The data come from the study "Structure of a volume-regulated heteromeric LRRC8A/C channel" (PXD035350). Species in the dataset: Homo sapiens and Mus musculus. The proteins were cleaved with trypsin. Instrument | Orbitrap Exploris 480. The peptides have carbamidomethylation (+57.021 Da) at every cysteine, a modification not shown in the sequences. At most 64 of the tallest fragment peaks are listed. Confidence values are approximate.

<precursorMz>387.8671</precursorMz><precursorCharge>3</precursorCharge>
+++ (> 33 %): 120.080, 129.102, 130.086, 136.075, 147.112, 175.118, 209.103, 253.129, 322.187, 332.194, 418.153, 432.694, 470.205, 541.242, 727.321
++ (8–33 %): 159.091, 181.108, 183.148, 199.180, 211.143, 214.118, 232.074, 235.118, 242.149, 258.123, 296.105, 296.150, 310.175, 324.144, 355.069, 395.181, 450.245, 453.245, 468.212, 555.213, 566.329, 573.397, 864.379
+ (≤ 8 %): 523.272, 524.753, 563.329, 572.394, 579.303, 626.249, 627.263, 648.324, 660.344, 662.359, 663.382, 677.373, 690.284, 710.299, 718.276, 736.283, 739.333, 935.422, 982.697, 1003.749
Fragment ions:
129.10,y1-H2O
130.09,y1-NH3
136.08,immonium Y
147.11,y1
159.09,immonium W
181.11,int. AH-CO
199.18,a2
209.10,int. AH
232.07,int. AC
258.12,int. WA
296.15,int. HW-CO
310.18,y2
322.19,int. LAH
324.14,int. HW
395.18,int. AHW
418.15,int. WAC
432.69,y6++
468.21,y7++
470.21,y3
524.75,y8++
541.24,y4
555.21,int. HWAC
710.30,y5-NH3
727.32,y5
864.38,y6
935.42,y7
Interpretation: ILAHWACYK
Estimated probability: 99%
Modifications: only the fixed ones; Monoisotopic mass: 1160.5801 Da; Precursor error: -0.5 ppm; Bond coverage: 8 of 8; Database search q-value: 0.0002; Observed mass: 1160.579 Da; Order not fixed by the main ion series: none